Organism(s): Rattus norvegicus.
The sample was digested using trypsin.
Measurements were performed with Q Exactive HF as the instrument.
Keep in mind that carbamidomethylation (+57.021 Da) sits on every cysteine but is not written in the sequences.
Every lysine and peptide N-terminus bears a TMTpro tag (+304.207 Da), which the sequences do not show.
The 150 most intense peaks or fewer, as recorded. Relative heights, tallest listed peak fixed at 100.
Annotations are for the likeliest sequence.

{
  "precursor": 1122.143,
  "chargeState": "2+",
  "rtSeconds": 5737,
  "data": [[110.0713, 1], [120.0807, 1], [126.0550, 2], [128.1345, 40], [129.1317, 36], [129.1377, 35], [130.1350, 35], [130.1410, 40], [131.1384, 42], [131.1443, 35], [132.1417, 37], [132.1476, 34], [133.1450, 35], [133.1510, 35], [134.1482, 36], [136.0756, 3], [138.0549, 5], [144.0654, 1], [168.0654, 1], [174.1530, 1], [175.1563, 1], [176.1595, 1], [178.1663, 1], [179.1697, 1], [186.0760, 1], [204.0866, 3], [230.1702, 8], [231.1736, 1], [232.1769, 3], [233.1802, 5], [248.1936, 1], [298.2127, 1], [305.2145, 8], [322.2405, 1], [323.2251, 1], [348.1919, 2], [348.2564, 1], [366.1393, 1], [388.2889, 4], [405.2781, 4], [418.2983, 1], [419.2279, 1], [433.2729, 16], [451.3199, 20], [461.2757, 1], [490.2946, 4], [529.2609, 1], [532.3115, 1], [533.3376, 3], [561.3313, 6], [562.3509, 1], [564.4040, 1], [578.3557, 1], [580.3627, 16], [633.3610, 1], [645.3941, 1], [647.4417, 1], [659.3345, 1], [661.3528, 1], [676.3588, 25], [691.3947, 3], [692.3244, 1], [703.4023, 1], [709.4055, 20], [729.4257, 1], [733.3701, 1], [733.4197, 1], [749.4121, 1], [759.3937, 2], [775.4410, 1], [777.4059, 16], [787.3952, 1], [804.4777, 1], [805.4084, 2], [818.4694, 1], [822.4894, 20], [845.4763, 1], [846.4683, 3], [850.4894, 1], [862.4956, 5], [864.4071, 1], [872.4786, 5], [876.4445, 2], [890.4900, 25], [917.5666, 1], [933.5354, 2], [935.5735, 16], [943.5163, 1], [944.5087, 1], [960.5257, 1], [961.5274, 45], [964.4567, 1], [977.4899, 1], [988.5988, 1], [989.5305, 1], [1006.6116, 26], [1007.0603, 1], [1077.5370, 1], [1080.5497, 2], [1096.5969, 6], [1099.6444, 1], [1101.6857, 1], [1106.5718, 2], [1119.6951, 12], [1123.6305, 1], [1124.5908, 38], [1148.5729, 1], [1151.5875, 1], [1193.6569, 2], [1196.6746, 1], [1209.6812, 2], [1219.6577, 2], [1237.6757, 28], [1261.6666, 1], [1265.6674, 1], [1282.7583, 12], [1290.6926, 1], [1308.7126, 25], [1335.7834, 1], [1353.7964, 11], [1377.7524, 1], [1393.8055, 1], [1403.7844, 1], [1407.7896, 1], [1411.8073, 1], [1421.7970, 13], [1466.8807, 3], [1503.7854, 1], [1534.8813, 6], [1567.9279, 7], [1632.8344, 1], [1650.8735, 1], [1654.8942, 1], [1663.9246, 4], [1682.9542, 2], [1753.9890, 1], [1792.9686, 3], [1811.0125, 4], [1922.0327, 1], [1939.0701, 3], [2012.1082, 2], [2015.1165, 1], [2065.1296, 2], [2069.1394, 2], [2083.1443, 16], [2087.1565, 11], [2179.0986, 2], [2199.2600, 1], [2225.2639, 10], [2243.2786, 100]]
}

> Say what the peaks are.
451.3199,y1
580.3627,y2
709.4055,y3
822.4894,y4
935.5735,y5
1006.6116,y6
1119.6951,y7
1282.7583,y8
1353.7964,y9
1466.8807,y10
1567.9279,y11
1682.9542,y12
1753.9890,y13
1811.0125,y14
433.2729,b1
490.2946,b2
561.3313,b3
676.3588,b4
777.4059,b5
890.4900,b6
961.5274,b7
1124.5908,b8
1237.6757,b9
1308.7126,b10
1421.7970,b11
1534.8813,b12
1663.9246,b13
1792.9686,b14
562.3509,y2-H2O
691.3947,y3-H2O
804.4777,y4-H2O
917.5666,y5-H2O
988.5988,y6-H2O
1101.6857,y7-H2O
1335.7834,y9-H2O
659.3345,b4-NH3
759.3937,b5-H2O
872.4786,b6-H2O
943.5163,b7-H2O
944.5087,b7-NH3
1106.5718,b8-H2O
1219.6577,b9-H2O
1290.6926,b10-H2O
1403.7844,b11-H2O
405.2781,a1
533.3376,a3
749.4121,a5
862.4956,a6
933.5354,a7
1096.5969,a8
1209.6812,a9
1393.8055,a11
2243.2786,precursor
298.2127,int. IAL
348.1919,int. LAY
419.2279,int. AYIA
461.2757,int. LAYI
136.0756,imm. Y
305.2145,cleaved tag
128.1345,tag reporter
129.1317,tag reporter
129.1377,tag reporter
130.1350,tag reporter
130.1410,tag reporter
131.1384,tag reporter
131.1443,tag reporter
132.1417,tag reporter
132.1476,tag reporter
133.1450,tag reporter
133.1510,tag reporter
134.1482,tag reporter

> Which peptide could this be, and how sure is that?
QGADTLAYIALLEEK (prob. 99%)

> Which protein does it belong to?
Metaxin (Mtx3, A0ABK0LPS2), residues 88 to 102.

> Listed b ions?
b1, b2, b3, b4, b5, b6, b7, b8, b9, b10, b11, b12, b13 and b14.